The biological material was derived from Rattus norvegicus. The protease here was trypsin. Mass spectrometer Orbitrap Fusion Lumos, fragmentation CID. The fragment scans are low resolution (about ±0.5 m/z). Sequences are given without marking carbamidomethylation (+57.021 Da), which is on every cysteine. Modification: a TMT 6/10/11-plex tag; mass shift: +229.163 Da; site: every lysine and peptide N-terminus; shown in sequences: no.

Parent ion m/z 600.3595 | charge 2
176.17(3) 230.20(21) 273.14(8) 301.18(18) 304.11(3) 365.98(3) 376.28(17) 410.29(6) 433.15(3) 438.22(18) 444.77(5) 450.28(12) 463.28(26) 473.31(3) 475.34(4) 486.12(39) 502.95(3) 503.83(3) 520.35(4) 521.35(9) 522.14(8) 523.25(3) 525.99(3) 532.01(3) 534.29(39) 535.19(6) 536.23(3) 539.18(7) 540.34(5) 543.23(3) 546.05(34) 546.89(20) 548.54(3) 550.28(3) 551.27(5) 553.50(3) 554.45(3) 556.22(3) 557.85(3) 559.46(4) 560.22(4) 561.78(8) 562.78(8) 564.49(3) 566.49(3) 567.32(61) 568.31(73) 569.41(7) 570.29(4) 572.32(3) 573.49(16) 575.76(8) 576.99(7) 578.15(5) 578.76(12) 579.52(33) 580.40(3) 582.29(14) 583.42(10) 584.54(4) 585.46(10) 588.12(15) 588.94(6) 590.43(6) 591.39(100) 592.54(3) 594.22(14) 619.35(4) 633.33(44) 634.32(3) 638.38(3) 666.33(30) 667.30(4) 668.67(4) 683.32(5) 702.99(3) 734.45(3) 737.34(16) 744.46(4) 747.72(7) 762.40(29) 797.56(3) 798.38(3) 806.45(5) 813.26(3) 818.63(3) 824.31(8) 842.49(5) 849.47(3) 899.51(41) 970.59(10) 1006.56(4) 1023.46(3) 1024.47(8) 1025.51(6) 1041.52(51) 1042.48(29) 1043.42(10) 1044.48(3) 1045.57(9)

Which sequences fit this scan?
AHEVASK
ID confidence: almost certain, 99%

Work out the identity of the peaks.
{"273.14": "a(1)", "301.18": "b(1)", "376.28": "y(1)", "410.29": "a(2)", "438.22": "b(2)", "450.28": "y(6)++", "463.28": "y(2)", "534.29": "y(3)", "535.19": "y(3) isotope", "539.18": "a(3)", "567.32": "b(3)", "591.39": "prec-H2O++", "633.33": "y(4)", "634.32": "y(4) isotope", "638.38": "a(4)", "666.33": "b(4)", "667.30": "b(4) isotope", "737.34": "b(5)", "744.46": "y(5)-H2O", "762.40": "y(5)", "806.45": "b(6)-H2O", "824.31": "b(6)", "899.51": "y(6)"}

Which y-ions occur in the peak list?
y1, y2, y3, y4, y5 and y6.

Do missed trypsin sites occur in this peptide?
Zero missed sites.

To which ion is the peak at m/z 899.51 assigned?
Peak at m/z 899.51, assigned y(6): the last 6 residues (HEVASK), charge 1+.